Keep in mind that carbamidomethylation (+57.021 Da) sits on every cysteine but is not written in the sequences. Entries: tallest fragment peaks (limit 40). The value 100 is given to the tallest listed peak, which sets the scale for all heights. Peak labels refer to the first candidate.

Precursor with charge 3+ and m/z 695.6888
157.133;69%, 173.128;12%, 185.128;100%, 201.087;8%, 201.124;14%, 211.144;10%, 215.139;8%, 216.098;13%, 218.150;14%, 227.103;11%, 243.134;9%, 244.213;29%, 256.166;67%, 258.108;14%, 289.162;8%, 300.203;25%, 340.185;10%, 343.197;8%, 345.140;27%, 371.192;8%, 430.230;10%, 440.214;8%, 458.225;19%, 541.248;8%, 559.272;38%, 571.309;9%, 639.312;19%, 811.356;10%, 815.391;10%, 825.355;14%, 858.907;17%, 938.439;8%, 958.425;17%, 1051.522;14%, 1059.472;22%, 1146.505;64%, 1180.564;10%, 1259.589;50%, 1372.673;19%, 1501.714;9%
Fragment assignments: 218.150 y2, 559.272 y5, 811.356 y7, 958.425 y8, 1059.472 y9, 1146.505 y10, 1259.589 y11, 1372.673 y12, 1501.714 y13, 815.391 y15^2, 858.907 y16^2, 185.128 b2, 256.166 b3, 201.124 y2-NH3, 157.133 a2, 201.087 int AE, 215.139 int EI-CO, 216.098 int SGA, 243.134 int EI, 258.108 int GAE, 343.197 int AALS, 345.140 int SGAE, 371.192 int GAEI
Putative peptide: IAALSGAEILSTFDHPDEAK (confidence 99%)
PTMs: none
Cleavages seen: 13 of 19
Observed mass: 2084.045 Da

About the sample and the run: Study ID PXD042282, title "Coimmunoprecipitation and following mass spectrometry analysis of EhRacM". The specimen is from Entamoeba histolytica HM-1:IMSS. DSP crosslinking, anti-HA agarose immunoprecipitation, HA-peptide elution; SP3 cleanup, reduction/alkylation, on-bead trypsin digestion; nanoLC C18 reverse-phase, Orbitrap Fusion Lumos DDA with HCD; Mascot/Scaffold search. Experimental condition: strain: HM-1:IMSS; material: trophozoites; genotype: HA-EhRacM overexpression; treatment: DSP crosslinking; medium: BIS medium; extract: anti-HA co-immunoprecipitation eluate. Digestion enzyme: trypsin. The instrument used was Orbitrap Fusion Lumos.